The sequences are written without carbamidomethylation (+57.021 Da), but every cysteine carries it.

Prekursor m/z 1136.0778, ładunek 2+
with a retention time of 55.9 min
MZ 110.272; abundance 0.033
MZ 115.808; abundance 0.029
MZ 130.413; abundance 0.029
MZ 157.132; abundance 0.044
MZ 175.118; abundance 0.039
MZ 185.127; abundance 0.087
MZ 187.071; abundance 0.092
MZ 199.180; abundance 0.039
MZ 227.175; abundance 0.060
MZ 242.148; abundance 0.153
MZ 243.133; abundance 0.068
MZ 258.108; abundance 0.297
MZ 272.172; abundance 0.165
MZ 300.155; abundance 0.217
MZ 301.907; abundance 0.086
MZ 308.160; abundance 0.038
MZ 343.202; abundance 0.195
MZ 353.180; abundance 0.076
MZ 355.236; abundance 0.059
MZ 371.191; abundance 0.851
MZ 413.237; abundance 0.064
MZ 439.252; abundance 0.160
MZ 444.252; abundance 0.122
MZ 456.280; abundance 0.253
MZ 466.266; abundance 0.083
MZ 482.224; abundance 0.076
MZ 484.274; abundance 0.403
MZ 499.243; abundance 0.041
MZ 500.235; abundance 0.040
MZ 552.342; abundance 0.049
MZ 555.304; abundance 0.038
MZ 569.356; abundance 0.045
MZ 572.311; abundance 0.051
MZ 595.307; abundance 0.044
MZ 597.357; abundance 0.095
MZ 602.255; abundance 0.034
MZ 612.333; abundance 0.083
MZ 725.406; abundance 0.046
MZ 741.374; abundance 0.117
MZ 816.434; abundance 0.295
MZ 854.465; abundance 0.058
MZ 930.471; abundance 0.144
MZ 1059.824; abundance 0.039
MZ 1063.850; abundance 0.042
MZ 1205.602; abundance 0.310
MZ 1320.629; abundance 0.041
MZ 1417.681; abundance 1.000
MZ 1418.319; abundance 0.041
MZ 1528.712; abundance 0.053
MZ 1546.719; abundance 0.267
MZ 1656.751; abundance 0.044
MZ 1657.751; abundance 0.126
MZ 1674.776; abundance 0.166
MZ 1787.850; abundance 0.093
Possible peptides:
1. IAGEIIQEPDAGFNPFQTAPR - secure
Modifications: none; Elemental formula: C102H155N27O32; Matched intensity: 85%; Bond coverage: 16 of 20; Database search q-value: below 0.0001; Stretches of unproven order: I1-A2, A11-F13, P15-F16
Fragment matches:
y13 1417.68
b4 371.19
b5 484.27
y11 1205.60
int QE 258.11
y7 816.43
y14 1546.72
a5 456.28
int GEI 300.16
y3 343.20
y15 1674.78
y2 272.17
b3 242.15
y8 930.47
y15-NH3 1657.75
y4 444.25
b6 597.36
y16 1787.85
int GE 187.07
b2 185.13
b5-H2O 466.27
b4-H2O 353.18
int EI 243.13
int GEII 413.24
int II 227.18
b8 854.47
y14-H2O 1528.71
y5 572.31
b7 725.41
a2 157.13
y15-H2O 1656.75
y12 1320.63
y1 175.12
int II-CO 199.18
int PDAGFN 602.26

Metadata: Digestion protease: trypsin. Run on Q Exactive, fragmented with HCD.